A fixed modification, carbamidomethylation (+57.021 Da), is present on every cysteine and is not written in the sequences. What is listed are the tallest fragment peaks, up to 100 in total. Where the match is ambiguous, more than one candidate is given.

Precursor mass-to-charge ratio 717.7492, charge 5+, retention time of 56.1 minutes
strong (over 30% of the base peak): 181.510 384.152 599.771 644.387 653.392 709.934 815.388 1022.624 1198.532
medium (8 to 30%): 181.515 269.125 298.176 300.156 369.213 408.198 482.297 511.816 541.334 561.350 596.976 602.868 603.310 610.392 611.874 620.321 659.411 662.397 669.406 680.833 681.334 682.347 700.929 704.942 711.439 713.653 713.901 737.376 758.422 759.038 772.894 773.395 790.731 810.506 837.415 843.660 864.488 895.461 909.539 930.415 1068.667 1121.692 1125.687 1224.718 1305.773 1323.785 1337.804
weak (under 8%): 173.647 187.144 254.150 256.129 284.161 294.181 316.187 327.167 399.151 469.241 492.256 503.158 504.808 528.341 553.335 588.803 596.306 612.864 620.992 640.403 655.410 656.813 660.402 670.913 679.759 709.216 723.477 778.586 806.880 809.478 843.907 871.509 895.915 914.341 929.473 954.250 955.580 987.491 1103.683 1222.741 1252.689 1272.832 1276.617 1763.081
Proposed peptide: SPAAAAAAAAAAAAHGELAELADAETLPGNDPDDEIAR
Probability: 0.90
Other contenders: n/a
PTMs: none
Monoisotopic mass: 3583.7027 Da
Mass error: +1.9 ppm
Protein: Protein kinase domain-containing protein (CHLRE_04g230438v5, A0A2K3DUY8)
Location: 760-797
Neutral mass: 3583.710 Da
Stretches of unproven order: S1-A3, A13-E17, L21-A22, A24-L27, P28-N30, P32-D33, D34-R38
Fragment matches: {"y_5+": 603.310, "y_7+": 815.388, "y_7++": 408.198, "y_8+": 930.415, "y_11+": 1198.532, "y_11++": 599.771, "y_15++": 806.880, "b_3+": 256.129, "b_4+": 327.167, "b_6+": 469.241, "b_9+": 682.347, "b_12+": 895.461, "b_17++": 680.833, "b_18++": 737.376, "b_19++": 772.894, "b_20++": 837.415, "b_22++": 929.473, "PGN internal": 269.125, "GEL internal": 300.156, "TLPG internal": 369.213, "PGND internal": 384.152, "b_17++ isotope": 681.334, "b_19++ isotope": 773.395}

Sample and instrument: This sample is of Chlamydomonas reinhardtii origin. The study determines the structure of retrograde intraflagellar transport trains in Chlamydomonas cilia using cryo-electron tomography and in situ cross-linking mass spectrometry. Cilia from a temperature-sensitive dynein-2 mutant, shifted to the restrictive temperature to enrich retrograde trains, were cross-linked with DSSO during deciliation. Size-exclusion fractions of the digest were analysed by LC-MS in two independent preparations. The sample: strain: CC-4422 (dhc1b-3, mt+); genotype: dhc1b-3 temperature-sensitive dynein-2 heavy chain mutant; material: cilia; treatment: 34 °C for 10 hours, in situ DSSO cross-linking; medium: Tris-acetate-phosphate (TAP); extract: DSSO cross-linked peptides, size exclusion chromatography fraction; fraction: SEC A4. Cleaved with trypsin. Acquisition instrument: Orbitrap Eclipse.